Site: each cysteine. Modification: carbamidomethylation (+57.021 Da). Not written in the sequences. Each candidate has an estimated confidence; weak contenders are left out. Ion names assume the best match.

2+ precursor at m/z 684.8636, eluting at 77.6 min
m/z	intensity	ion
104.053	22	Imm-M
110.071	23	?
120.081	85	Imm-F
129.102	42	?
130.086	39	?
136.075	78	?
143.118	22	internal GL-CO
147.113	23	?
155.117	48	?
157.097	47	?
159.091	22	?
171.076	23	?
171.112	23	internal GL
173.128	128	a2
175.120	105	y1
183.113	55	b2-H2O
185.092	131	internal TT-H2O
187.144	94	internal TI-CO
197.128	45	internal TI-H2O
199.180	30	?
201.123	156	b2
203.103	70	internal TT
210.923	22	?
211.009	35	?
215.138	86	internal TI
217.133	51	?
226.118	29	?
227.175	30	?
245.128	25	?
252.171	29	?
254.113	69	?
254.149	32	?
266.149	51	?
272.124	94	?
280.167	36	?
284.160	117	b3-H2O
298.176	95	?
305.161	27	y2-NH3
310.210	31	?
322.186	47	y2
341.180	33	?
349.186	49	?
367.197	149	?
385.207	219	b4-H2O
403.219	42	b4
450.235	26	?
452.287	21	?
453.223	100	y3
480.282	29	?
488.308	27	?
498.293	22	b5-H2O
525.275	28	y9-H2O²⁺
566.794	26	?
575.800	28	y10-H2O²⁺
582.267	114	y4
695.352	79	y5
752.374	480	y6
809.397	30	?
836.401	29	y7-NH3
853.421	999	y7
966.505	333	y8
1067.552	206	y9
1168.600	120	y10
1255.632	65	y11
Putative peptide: LSTTITGLEMFR
Estimated confidence: 99%
Mods: none
Chemical formula: C60H101N15O19S
Theoretical neutral mass: 1367.7119 Da
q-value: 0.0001
Measured neutral mass: 1367.713 Da
Order taken from the database: none

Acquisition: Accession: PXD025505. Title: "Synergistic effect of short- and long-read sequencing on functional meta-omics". The sample: organism: human gut metagenome; material: feces; clinical group: healthy; extract: protein fraction from sequential DNA/RNA/protein extraction, in-gel tryptic digest. The protease here was trypsin. Spectra were acquired on Q Exactive HF.